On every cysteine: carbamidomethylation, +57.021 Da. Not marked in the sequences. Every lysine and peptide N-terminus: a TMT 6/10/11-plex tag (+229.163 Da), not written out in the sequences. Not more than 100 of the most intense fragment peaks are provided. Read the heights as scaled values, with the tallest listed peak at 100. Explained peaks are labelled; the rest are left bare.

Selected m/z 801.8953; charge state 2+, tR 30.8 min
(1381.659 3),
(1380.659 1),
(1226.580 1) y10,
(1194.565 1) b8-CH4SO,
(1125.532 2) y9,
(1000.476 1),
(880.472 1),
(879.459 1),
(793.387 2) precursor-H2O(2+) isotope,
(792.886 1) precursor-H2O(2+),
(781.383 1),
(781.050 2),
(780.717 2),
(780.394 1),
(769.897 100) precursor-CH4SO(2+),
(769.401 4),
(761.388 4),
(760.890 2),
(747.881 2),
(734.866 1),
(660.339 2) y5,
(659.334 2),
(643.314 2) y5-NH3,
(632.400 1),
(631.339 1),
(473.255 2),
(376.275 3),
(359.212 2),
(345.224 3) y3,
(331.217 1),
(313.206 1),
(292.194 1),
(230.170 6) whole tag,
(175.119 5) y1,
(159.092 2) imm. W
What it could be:
  M(ox)TNYTSWEIGR, 90%
Molecular formula: C67[13C]4H108N17[15N]O22S
Theoretical neutral mass: 1601.7711 Da
Precursor error: +3.1 ppm
Cleavages seen: 5 of 10
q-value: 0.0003
Observed mass: 1601.776 Da
Residues the ladder does not order: N3-S6, W7-E8, I9-G10

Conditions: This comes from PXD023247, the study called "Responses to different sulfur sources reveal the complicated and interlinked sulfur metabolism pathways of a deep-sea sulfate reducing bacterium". The material is from Oceanidesulfovibrio marinus. The sample: run type: fraction series; strain: CS1; material: cells. Protein cleavage by trypsin. For these measurements the instrument was Q Exactive Plus and fragmentation was done by HCD.